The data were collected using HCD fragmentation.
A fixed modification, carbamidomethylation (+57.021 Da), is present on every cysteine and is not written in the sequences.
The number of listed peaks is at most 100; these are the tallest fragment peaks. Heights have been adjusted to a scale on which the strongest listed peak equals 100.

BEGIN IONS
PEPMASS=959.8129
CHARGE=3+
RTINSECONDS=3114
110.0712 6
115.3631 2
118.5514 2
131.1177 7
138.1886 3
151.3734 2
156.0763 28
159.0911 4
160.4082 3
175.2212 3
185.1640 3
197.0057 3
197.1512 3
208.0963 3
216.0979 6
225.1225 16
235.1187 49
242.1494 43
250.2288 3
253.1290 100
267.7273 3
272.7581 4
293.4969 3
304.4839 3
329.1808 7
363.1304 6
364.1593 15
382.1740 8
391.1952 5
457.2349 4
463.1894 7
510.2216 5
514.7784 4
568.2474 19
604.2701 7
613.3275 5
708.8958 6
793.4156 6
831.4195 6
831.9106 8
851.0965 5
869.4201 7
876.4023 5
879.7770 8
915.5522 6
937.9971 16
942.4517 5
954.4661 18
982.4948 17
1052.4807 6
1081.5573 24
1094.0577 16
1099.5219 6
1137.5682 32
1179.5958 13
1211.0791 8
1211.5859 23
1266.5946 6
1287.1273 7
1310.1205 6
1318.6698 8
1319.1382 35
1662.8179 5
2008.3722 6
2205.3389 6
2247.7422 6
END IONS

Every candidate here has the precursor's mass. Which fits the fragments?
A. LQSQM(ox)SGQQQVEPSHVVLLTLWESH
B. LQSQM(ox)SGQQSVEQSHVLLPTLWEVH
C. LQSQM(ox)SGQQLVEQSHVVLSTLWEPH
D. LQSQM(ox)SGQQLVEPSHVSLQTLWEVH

C

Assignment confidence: 0.99
Fragment ions: [(156.0763, "y1 +H"), (253.1290, "y2 +P"), (382.1740, "y3 +E"), (568.2474, "y4 +W"), (869.4201, "y7 +STL"), (982.4948, "y8 +L"), (1081.5573, "y9 +V"), (831.4195, "y14++"), (1094.0577, "y19++"), (1137.5682, "y20++ +S"), (1211.0791, "y21++ +M(ox)"), (242.1494, "b2 +LQ"), (329.1808, "b3 +S"), (457.2349, "b4 +Q"), (604.2701, "b5 +M(ox)"), (876.4023, "b8 +SGQ"), (235.1187, "y2-H2O"), (364.1593, "y3-H2O"), (1266.5946, "y22-NH3++"), (1310.1205, "y23-NH3++"), (225.1225, "b2-NH3"), (1099.5219, "b10-H2O"), (216.0979, "internal-QS"), (363.1304, "internal-SQM(ox)"), (110.0712, "immonium H"), (159.0911, "immonium W"), (1211.5859, "y21++ iso1")]